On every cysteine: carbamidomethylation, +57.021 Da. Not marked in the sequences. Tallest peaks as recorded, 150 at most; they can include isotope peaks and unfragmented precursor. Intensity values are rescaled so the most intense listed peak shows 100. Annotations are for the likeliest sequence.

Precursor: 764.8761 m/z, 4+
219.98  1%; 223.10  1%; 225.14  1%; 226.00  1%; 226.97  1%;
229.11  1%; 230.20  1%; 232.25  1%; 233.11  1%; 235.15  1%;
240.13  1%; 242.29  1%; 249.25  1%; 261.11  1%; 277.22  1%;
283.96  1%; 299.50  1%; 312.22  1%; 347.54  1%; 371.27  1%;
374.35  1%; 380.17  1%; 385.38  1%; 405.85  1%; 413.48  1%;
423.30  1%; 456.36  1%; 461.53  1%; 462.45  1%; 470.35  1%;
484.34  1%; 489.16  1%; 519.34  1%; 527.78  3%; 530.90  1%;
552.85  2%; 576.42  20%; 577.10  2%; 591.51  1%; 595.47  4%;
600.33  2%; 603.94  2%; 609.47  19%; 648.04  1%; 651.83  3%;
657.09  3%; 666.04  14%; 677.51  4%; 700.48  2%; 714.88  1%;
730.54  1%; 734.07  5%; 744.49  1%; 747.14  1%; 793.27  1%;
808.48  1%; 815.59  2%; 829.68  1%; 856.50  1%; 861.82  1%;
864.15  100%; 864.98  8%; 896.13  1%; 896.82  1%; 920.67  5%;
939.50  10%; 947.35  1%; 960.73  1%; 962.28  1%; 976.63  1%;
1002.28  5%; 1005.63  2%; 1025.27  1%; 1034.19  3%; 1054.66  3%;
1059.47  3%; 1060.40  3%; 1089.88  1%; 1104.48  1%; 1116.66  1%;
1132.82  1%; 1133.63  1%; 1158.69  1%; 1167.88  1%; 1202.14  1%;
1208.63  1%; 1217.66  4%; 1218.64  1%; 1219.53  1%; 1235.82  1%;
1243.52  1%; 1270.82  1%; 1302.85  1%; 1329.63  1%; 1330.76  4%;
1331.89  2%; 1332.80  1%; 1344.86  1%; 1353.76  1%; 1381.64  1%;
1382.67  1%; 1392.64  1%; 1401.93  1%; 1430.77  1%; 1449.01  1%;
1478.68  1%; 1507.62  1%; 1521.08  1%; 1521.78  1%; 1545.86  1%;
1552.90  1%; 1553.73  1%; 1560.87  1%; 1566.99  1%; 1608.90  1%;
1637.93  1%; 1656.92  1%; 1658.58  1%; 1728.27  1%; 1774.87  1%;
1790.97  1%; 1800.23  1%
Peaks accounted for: 677.51 [y11²⁺] | 734.07 [y12²⁺ +I] | 815.59 [y13²⁺ +Y] | 864.15 [y14²⁺ +P] | 576.42 [y14³⁺] | 920.67 [y15²⁺ +I] | 1002.28 [y16²⁺ +Y] | 1059.47 [y17²⁺ +D] | 939.50 [b8] | 1054.66 [b9 +D] | 527.78 [b9²⁺] | 1217.66 [b10 +Y] | 609.47 [b10²⁺] | 1330.76 [b11 +I] | 666.04 [b11²⁺] | 1218.64 [b10 13C] | 1331.89 [b11 13C]
Likeliest peptide: LQERPTTLDYIPYIFDSFMELHGDR
ID confidence: 90%
PTMs: none
Monoisotopic mass: 3055.4750 Da
Precursor mass error: +0.1 ppm
Share of listed intensity explained: 73%
Cleavages seen: 7 of 24
Taxon: Staphylococcus aureus
Order not fixed by the main ion series: L1-L8, F15-R25

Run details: Source species: Staphylococcus aureus subsp. aureus str. Newman. Recorded for this sample: strain: Newman; material: cells; medium: chemically defined medium without methionine; treatment: methionine addition after methionine deprivation; dose: 10 mM methionine. Proteins were subjected to digestion with trypsin. Fragment m/z values are accurate only to about 0.5.